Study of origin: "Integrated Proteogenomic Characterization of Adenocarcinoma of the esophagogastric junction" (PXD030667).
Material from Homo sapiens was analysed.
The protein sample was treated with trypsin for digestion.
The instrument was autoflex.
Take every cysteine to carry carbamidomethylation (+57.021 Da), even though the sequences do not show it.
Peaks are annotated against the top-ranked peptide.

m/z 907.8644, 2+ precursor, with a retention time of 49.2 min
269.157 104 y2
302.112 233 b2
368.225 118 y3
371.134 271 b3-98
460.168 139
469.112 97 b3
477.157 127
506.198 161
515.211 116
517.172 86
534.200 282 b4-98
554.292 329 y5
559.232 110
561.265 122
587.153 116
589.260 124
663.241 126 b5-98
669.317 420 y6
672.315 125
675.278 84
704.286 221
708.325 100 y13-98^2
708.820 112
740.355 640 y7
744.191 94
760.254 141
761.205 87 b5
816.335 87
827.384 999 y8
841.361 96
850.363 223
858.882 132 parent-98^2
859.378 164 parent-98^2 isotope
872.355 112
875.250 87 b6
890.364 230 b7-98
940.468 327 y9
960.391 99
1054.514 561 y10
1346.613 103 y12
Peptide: WDS[Phospho]YENLSADGEVLH (confidence 0.99)
Modified residues: phosphorylation on S3; Elemental formula: C76H108N19O31P; Calculated monoisotopic mass: 1813.7196 Da; Error: -3.0 ppm; Explained intensity: 68%; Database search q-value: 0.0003; Species: Homo sapiens; Peptide ends: one end was not made by the enzyme; Residues whose order the peaks leave open: W1-D2, Y4-E5, G11-E12, L14-H15